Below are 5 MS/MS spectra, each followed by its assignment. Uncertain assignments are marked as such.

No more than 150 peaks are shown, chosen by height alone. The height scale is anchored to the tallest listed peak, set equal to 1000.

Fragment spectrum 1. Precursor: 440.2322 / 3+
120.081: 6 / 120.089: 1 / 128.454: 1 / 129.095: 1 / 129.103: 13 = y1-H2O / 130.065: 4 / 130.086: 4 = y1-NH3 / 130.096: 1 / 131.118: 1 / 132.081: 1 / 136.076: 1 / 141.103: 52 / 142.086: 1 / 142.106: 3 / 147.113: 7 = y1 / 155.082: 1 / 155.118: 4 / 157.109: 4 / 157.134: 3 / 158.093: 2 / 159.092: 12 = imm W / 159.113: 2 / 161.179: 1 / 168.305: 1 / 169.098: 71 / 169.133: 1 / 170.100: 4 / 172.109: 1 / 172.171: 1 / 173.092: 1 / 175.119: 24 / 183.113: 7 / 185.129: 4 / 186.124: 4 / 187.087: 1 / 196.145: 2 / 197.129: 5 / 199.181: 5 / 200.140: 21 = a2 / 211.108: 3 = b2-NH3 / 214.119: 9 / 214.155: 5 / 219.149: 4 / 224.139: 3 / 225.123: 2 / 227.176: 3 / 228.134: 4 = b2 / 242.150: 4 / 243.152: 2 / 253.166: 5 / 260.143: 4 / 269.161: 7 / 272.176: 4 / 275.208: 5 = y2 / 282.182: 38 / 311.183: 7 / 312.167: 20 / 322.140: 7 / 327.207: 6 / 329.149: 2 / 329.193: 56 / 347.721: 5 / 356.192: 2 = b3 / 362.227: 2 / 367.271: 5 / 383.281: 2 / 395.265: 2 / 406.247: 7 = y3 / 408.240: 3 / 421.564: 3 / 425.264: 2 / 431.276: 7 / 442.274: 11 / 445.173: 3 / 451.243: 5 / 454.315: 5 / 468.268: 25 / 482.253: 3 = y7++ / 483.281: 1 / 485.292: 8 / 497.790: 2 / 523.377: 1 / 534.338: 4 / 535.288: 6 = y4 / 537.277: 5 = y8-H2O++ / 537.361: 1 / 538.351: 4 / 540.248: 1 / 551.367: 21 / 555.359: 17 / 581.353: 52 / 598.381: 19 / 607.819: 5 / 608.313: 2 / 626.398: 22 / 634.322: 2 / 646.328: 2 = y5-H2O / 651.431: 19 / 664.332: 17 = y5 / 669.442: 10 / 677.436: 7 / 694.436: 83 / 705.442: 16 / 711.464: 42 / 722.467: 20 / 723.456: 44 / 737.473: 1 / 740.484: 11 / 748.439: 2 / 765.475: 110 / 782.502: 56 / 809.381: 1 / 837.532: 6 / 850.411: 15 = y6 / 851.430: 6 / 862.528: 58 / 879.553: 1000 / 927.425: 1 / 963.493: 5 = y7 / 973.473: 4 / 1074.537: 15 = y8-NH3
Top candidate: NLQLWEEMKK [0.60]

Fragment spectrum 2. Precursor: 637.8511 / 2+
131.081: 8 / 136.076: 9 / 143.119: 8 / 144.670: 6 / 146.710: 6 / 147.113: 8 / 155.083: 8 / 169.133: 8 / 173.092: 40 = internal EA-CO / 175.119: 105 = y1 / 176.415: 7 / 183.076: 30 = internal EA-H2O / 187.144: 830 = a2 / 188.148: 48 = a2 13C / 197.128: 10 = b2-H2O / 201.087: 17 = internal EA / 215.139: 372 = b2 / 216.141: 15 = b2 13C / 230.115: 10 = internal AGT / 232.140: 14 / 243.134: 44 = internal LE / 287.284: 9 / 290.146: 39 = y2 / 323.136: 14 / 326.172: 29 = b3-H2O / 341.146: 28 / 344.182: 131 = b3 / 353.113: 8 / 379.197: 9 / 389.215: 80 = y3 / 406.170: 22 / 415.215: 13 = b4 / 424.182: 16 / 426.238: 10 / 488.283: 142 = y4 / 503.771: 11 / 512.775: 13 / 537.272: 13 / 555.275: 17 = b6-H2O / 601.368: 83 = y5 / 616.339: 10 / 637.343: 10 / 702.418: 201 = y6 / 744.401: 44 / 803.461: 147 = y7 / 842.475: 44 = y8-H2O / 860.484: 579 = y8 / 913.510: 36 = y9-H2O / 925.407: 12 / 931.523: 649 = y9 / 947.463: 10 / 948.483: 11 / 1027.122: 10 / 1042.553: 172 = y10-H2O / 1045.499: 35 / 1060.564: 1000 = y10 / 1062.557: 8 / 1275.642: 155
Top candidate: TLEAGTTLVVDR [0.99]
Error: -0.1 ppm; Protein: Thymidylate kinase (LOC113492125, A0A7E5VAC6)

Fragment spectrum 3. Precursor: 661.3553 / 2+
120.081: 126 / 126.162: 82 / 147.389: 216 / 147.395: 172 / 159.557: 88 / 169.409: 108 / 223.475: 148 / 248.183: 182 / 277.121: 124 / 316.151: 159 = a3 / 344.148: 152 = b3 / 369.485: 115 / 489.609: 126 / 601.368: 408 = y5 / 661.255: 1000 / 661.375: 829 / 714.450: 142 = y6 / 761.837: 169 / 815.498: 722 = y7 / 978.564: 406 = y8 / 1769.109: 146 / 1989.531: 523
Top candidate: DDLYTLAELLR [0.90]
Error: +2.7 ppm

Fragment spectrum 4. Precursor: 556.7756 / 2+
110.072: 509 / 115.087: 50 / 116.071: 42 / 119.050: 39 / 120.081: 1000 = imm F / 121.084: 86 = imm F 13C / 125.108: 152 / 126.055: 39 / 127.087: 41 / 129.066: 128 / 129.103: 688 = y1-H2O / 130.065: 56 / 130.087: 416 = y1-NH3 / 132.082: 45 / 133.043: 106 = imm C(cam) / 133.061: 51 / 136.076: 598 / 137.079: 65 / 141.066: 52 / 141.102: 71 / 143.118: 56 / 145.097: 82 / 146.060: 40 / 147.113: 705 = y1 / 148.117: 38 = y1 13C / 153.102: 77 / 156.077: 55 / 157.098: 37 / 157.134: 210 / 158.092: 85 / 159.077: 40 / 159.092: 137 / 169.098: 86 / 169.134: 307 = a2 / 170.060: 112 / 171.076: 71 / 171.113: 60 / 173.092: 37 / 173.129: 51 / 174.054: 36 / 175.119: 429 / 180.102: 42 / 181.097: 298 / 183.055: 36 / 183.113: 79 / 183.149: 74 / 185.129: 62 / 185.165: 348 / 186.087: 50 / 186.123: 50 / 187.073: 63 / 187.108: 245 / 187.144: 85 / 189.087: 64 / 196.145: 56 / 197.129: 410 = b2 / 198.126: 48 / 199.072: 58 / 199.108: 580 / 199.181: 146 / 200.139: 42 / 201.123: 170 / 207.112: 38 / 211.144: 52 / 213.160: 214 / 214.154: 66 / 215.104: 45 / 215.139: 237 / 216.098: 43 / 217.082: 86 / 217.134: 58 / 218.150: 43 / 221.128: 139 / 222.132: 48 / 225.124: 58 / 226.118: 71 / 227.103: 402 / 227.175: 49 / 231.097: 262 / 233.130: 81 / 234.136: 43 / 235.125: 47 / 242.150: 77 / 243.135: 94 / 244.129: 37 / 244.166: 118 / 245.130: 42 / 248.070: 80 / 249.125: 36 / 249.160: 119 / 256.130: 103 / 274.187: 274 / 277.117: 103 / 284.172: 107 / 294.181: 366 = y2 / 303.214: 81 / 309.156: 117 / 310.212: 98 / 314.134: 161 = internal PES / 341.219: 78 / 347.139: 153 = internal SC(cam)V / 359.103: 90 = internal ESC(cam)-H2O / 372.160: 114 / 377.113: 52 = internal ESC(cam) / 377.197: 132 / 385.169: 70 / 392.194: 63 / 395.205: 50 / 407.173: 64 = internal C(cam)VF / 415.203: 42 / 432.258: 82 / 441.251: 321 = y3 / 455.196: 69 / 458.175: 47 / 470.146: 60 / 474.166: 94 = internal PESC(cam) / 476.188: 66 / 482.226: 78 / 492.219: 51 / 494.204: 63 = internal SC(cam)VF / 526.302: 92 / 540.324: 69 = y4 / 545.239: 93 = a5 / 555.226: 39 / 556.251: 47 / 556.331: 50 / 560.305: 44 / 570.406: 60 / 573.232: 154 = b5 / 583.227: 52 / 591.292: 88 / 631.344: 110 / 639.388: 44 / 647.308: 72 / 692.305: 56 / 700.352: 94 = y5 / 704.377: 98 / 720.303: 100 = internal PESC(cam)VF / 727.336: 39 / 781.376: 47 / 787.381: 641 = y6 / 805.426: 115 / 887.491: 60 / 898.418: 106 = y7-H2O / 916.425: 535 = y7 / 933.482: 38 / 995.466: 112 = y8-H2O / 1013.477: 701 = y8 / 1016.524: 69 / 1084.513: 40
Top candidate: VPESC(cam)VFFK [0.99]
Error: -0.5 ppm

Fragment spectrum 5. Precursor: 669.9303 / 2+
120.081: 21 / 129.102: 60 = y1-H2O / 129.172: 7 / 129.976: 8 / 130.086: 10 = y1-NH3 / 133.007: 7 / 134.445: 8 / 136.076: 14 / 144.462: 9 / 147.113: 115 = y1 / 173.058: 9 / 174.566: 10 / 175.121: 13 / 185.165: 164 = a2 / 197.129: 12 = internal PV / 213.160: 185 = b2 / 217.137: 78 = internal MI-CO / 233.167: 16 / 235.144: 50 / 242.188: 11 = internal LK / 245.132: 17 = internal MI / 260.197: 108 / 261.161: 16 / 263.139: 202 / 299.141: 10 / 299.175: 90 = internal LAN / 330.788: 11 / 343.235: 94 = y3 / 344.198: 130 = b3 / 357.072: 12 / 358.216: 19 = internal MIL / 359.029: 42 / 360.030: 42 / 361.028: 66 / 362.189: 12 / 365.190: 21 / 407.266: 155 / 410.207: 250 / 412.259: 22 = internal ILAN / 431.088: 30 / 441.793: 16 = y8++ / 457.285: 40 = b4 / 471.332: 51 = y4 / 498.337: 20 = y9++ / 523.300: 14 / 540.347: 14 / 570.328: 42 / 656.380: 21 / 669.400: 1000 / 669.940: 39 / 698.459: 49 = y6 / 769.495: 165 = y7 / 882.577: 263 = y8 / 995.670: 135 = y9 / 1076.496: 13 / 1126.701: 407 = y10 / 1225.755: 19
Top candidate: IVMILANLKPVK [0.99]
Error: -0.6 ppm

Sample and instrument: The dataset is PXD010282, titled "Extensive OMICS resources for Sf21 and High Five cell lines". Species in the dataset: Spodoptera frugiperda and Trichoplusia ni. Proteogenomic resource study building genome assemblies and gene predictions for the insect cell lines Sf21 (Spodoptera frugiperda) and High Five (Trichoplusia ni). Deep proteomes of each cell line were acquired to validate predicted genes; there is no experimental treatment. The proteins had been digested by trypsin. Fragment peaks have been charge-reduced to 1+ wherever their charge could be determined.